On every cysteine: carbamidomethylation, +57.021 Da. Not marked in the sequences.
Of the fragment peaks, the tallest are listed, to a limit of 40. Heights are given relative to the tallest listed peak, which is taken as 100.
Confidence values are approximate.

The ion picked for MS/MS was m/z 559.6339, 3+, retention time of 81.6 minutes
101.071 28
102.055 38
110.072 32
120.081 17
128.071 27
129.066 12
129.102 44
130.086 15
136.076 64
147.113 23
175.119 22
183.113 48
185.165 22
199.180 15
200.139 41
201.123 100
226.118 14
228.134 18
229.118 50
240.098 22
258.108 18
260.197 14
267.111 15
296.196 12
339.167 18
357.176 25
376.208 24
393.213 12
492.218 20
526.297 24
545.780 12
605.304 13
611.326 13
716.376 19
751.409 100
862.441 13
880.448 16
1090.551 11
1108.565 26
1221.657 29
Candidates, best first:
1) VEQVLS[Formyl]LEPQHELK	0.90
Mods: formylation on S6
Molecular formula: C74H121N19O25
Intensity explained: 74%
Bonds covered: 9 of 13
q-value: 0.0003
From protein: Vesicle-associated membrane protein-associated protein B (Vapb, Q9QY76)
Precursor neutral mass: 1675.880 Da
Peak assignments: Q immonium 101.071 | E immonium 102.055 | H immonium 110.072 | y1-18 129.102 | y1-17 130.086 | y1 147.113 | int. QV-28 200.139 | a2 201.123 | int. PQ 226.118 | int. QV 228.134 | b2 229.118 | int. EQ-18 240.098 | int. EQ 258.108 | y2 260.197 | int. HE 267.111 | b3-18 339.167 | b3 357.176 | y6^2 376.208 | int. EPQH 492.218 | y4 526.297 | y9-18^2 545.780 | int. PQHEL 605.304 | y10^2 611.326 | y12-17^2 716.376 | y6 751.409 | y7-18 862.441 | y7 880.448 | y9-18 1090.551 | y9 1108.565

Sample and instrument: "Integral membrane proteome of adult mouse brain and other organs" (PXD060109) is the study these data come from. Source species: Mus musculus. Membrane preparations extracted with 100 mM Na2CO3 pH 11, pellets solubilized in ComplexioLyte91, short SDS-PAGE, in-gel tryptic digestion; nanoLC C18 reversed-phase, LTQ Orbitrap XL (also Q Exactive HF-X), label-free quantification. Sample details: genotype: wild type; material: heart; extract: integral membrane fraction (carbonate-extracted); time: adult. The peptides result from digestion with trypsin.